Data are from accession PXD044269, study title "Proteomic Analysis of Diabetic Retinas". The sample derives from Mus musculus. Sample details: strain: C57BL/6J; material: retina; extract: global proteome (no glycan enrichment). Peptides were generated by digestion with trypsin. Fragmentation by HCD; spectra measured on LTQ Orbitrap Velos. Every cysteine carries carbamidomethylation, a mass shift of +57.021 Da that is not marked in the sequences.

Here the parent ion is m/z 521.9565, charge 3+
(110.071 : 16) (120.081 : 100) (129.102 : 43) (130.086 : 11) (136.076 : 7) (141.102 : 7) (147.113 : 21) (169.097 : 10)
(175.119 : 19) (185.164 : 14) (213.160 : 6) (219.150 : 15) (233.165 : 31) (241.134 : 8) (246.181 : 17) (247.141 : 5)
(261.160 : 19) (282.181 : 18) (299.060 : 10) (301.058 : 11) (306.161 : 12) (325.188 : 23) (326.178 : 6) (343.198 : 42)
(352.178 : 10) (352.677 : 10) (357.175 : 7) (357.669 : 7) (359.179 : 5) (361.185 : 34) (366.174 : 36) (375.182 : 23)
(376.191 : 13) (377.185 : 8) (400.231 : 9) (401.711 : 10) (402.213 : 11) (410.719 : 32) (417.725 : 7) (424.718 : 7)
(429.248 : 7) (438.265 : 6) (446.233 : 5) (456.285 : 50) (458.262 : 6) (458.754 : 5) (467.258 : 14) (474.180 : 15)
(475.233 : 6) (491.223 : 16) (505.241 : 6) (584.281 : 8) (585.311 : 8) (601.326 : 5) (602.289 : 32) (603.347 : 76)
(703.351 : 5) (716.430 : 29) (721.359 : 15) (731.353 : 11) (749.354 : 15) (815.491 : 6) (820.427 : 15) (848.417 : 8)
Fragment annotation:
y1: 147.11
y2: 246.18
y3: 343.20
y4: 456.29
y5: 603.35
y6: 716.43
y7: 815.49
b5: 602.29
b6: 749.35
b6 2+: 375.18
b7: 848.42
b7 2+: 424.72
y1-H2O: 129.10
y1-NH3: 130.09
y3-H2O: 325.19
y4-H2O: 438.27
b5-H2O: 584.28
b6-H2O: 731.35
b6-H2O 2+: 366.17
a6: 721.36
a7: 820.43
int. VI-CO: 185.16
int. VI: 213.16
int. FV-CO: 219.15
int. IF-CO: 233.17
int. FV: 247.14
int. IF: 261.16
int. RDK: 400.23
imm. F: 120.08
Candidates, best first: {"SDRDKFVIFLD(-18.01)VK": "probable"}
Chemical formula: C73H114N18O20 | Calculated mass: 1562.8457 Da | Mass error: +1.3 ppm | Bonds covered: 8 of 12 | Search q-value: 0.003 | Measured neutral mass: 1562.848 Da | Order taken from the database: S1-K5